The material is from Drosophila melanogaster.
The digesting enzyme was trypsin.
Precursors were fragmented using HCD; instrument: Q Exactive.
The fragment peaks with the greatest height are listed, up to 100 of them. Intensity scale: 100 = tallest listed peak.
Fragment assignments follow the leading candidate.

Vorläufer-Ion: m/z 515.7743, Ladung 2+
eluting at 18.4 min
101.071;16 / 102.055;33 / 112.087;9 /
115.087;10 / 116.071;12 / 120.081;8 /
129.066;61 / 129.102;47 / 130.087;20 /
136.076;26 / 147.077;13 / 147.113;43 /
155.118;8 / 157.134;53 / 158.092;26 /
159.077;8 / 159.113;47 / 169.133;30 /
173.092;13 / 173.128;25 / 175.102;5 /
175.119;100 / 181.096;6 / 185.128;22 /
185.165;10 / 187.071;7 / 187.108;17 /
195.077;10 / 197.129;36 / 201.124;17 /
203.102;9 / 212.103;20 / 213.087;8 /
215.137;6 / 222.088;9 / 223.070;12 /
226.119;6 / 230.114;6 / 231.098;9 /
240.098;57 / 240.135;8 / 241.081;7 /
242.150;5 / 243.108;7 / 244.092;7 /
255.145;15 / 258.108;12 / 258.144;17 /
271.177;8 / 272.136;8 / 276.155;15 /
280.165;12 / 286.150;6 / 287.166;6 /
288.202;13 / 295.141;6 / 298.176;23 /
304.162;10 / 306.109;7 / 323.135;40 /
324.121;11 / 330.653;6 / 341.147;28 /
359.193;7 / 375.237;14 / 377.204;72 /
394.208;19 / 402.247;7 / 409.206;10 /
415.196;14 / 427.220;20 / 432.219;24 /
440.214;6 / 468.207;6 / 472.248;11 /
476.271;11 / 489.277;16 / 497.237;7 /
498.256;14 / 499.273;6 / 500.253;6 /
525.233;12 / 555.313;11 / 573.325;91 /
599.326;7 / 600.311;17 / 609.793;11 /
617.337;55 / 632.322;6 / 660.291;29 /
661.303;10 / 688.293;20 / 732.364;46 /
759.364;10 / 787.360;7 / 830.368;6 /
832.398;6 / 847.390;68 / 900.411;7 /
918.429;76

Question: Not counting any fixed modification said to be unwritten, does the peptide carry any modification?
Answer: No modification to report.

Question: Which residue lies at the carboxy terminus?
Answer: K = lysine.

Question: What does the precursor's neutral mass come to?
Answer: Take the m/z, subtract 1.00728, multiply what remains by 2, and you get 1029.534 Da.

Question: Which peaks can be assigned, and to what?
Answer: 101.071 is immonium Q | 102.055 is a1 | 129.102 is y1-H2O | 130.087 is y1-NH3 | 147.113 is y1 | 230.114 is a2 | 240.098 is b2-H2O | 241.081 is b2-NH3 | 258.108 is b2 | 258.144 is y2-H2O | 276.155 is y2 | 280.165 is TVP-H2O internal | 287.166 is y5^2 | 298.176 is TVP internal | 341.147 is b3-H2O | 359.193 is y3-H2O | 377.204 is y3 | 427.220 is PVTE internal | 440.214 is b4-H2O | 476.271 is y4 | 555.313 is y5-H2O | 573.325 is y5

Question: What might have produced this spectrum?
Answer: EQTVPVTEK (0.99)

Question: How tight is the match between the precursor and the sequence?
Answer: The theoretical value, m/z 515.7744, yields a relative error of -0.2 ppm.

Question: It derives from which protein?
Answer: Phosphoenolpyruvate carboxykinase [GTP] (Pepck2, Q7JXB5), residues 116 to 124.

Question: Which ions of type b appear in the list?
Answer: b2.